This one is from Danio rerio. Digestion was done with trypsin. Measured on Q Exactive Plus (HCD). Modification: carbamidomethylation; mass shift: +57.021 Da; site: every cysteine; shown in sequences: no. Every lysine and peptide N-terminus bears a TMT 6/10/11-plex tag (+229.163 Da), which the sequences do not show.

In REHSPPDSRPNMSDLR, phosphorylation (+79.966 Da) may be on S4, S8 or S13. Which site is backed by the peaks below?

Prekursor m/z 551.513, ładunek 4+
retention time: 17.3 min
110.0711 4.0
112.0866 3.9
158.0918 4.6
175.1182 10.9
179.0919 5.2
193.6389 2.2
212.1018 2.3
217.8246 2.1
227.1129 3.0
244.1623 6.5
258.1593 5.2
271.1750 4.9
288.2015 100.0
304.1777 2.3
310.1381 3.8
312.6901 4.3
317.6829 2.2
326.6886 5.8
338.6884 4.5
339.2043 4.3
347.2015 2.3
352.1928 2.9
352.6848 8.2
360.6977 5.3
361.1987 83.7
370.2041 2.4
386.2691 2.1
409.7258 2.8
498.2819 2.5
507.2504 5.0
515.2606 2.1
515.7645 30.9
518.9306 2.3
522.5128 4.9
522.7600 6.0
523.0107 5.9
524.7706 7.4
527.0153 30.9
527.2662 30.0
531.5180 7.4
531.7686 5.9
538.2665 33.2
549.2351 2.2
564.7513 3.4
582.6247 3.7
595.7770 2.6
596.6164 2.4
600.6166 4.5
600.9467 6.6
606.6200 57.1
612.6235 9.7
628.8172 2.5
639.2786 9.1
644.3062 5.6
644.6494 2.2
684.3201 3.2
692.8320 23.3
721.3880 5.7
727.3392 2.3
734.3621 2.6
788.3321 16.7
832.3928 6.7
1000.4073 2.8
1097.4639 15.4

For y9++ at 538.2665, y11++ at 644.3062 and y12++ at 692.8320, S4 gives a match and placement on S8 gives none. S4 accounts for y9++ at 538.2665, y12++ at 692.8320 and y7 at 832.3928, which S13 cannot do. With the modification at S4, the peptide reads REHS(ph)PPDSRPNMSDLR.

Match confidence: 0.99
Peaks accounted for: 175.1182 (y1); 288.2015 (y2); 832.3928 (y7); 538.2665 (y9++); 595.7770 (y10++); 644.3062 (y11++); 692.8320 (y12++); 386.2691 (b1); 193.6389 (b1++); 258.1593 (b2++); 326.6886 (b3++); 564.7513 (b7++); 639.2786 (b14+++); 158.0918 (y1-NH3); 271.1750 (y2-NH3); 684.3201 (y12-NH3++); 727.3392 (y13-H3PO4++); 498.2819 (b2-NH3); 317.6829 (b3-H2O++); 721.3880 (b4-H3PO4); 361.1987 (b4-H3PO4++); 409.7258 (b5-H3PO4++); 515.7645 (b7-H3PO4++); 527.0153 (p-H3PO4++++); 212.1018 (internal PN); 310.1381 (internal PPD); 110.0711 (immonium H); 112.0866 (immonium R-NH3); 527.2662 (p-H3PO4++++ 13C)